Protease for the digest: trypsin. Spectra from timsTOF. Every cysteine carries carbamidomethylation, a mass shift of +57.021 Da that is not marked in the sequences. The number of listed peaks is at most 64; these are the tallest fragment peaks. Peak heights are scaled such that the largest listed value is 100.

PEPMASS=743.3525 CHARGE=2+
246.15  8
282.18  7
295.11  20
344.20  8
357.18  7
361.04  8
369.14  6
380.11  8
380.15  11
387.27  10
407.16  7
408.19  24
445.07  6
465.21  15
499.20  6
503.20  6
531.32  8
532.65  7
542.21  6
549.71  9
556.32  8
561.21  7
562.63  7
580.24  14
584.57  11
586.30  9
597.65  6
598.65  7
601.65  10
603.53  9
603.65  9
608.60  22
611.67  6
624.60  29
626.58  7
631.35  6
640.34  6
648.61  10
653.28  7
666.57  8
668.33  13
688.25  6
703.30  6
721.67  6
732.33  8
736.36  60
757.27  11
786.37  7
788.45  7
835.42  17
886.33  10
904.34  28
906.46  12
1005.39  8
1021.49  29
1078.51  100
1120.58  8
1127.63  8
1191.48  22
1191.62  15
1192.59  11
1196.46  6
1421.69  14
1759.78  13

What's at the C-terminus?
Arginine, i.e. R.

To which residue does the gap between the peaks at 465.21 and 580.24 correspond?
The match is aspartate (D): gap 115.03, residue mass 115.03.

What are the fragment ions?
246.15 = y(2) +AR; 736.36 = y(6); 835.42 = y(7) +V; 906.46 = y(8) +A; 1021.49 = y(9) +D; 1078.51 = y(10) +G; 295.11 = b(2) +M[Oxidation]F; 408.19 = b(3) +L; 465.21 = b(4) +G; 580.24 = b(5) +D; 732.33 = b(7)-H2O; 357.18 = internal LGDA

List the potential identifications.
M[Oxidation]FLGDAVDVFEAR, confident